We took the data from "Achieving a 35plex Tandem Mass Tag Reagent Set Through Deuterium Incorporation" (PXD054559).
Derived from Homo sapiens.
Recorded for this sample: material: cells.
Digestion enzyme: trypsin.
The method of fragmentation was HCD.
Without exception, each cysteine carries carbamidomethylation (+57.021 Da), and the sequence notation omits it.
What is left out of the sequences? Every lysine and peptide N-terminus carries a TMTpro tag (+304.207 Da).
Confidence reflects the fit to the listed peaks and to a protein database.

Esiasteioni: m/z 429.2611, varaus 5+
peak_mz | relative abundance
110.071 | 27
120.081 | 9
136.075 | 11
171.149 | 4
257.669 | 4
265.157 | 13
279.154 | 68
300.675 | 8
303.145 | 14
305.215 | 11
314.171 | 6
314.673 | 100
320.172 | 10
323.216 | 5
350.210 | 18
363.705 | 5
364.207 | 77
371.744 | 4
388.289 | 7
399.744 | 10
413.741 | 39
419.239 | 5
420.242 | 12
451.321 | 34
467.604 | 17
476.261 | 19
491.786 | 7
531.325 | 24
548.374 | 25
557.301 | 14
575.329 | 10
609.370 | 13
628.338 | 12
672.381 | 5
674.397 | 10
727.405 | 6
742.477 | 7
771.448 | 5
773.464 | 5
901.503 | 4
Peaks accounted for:
ion	m/z
b3++	314.673
b4++	364.207
b2++	279.154
b5++	413.741
y1	451.321
Imm-H	110.071
y2	548.374
y6++	531.325
internal-GVYR	476.261
b10+++	467.604
b2	557.301
y8++	609.370
b1	420.242
b3	628.338
tag ion	305.215
Imm-Y	136.075
internal-YR	320.172
y4	742.477
b7++	491.786
b4	727.405
y3++	323.216
internal-VYR	419.239
y4++	371.744
Top hit: DHAVVVGVYRPPPK
Probability correct: 99%
Modifications: only the fixed ones
Elemental formula: C87[13C]14H162N22[15N]4O24
Calculated mass: 2141.2606 Da
Mass error: +4.0 ppm
Matched intensity: 80%
Bond coverage: 12 of 13
Protein match: rRNA 2'-O-methyltransferase fibrillarin (FBL, P22087)
Location: 305-318
Organism: Homo sapiens
Measured neutral mass: 2141.269 Da
Order taken from the database: Y9-R10